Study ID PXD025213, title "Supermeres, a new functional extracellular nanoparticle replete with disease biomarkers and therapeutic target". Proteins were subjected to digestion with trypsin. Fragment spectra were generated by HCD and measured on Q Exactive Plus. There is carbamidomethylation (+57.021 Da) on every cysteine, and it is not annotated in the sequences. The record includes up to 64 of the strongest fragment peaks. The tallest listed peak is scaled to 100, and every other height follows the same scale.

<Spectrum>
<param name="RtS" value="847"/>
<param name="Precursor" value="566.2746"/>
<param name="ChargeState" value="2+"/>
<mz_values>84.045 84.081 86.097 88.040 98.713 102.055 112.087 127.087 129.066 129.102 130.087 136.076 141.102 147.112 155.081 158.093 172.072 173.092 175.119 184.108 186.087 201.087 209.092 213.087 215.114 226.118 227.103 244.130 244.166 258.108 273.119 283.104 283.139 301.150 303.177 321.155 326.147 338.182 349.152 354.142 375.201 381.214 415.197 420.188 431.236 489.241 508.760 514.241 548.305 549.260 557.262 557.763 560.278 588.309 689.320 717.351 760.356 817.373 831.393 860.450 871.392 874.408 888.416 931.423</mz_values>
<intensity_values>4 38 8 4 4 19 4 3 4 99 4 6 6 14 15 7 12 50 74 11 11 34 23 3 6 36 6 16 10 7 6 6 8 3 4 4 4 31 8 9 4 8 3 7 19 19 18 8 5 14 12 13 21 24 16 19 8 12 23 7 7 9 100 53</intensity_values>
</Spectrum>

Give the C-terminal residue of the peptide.
Arginine (R).

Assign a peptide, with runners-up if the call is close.
DKGNEVNAER
Estimated confidence: 0.99
Alternatives: nothing close

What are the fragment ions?
imm E-H2O at 84.045, imm K-NH3 at 84.081, a1 at 88.040, imm E at 102.055, imm R-NH3 at 112.087, y1-NH3 at 158.093, y1 at 175.119, b2-H2O at 226.118, b2-NH3 at 227.103, b2 at 244.130, b3-H2O at 283.139, b3 at 301.150, y3 at 375.201, b4 at 415.197, y4 at 489.241, y9^2 at 508.760, precursor-H2O^2 at 557.262, precursor-NH3^2 at 557.763, y5 at 588.309, y6 at 717.351, y7 at 831.393, y8-NH3 at 871.392, y8 at 888.416
Probable co-eluting peptide: AEGGGAEEGAGAR (2+), giving b2 at 201.087, b3 at 258.108, y3 at 303.177, y5 at 431.236, y6 at 560.278, y7 at 689.320, y8 at 760.356, y11 at 931.423